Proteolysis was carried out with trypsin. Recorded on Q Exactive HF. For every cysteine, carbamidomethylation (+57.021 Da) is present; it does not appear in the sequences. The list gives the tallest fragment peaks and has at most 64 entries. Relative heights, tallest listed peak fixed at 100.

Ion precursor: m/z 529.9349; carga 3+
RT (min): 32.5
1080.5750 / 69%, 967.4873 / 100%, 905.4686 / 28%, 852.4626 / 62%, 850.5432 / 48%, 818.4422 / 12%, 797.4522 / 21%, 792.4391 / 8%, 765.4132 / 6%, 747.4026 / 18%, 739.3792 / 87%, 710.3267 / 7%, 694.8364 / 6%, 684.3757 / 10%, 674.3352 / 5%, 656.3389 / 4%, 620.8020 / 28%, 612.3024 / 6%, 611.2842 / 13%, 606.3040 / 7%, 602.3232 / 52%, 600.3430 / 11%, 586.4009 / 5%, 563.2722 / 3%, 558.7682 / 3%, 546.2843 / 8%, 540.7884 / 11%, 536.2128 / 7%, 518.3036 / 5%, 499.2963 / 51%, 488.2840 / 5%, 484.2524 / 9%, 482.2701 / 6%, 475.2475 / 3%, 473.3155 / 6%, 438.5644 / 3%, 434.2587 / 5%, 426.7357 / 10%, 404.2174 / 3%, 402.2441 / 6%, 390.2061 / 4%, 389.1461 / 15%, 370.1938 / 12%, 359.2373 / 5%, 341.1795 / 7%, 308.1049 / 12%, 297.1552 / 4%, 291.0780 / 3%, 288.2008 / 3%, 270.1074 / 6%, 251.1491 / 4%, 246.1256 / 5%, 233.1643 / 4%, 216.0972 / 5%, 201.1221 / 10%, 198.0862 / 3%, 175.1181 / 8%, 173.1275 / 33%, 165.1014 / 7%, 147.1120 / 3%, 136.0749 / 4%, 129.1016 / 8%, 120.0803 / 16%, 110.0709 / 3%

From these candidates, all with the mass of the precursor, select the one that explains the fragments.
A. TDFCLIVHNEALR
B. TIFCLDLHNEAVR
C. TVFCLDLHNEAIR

C

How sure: almost certain, 99%
Peak annotations: y_1 at 175.1181, y_2 at 288.2008, y_3 at 359.2373, y_4 at 488.2840, y_5 at 602.3232, y_6 at 739.3792, y_6++ at 370.1938, y_7 at 852.4626, y_7++ at 426.7357, y_8 at 967.4873, y_8++ at 484.2524, y_9 at 1080.5750, y_9++ at 540.7884, y_10++ at 620.8020, b_2 at 201.1221, y_8-H2O++ at 475.2475, a_2 at 173.1275, internal-LH at 251.1491, internal-FC at 308.1049, internal-CLD at 389.1461, internal-FCLD at 536.2128, imm H at 110.0709, imm F at 120.0803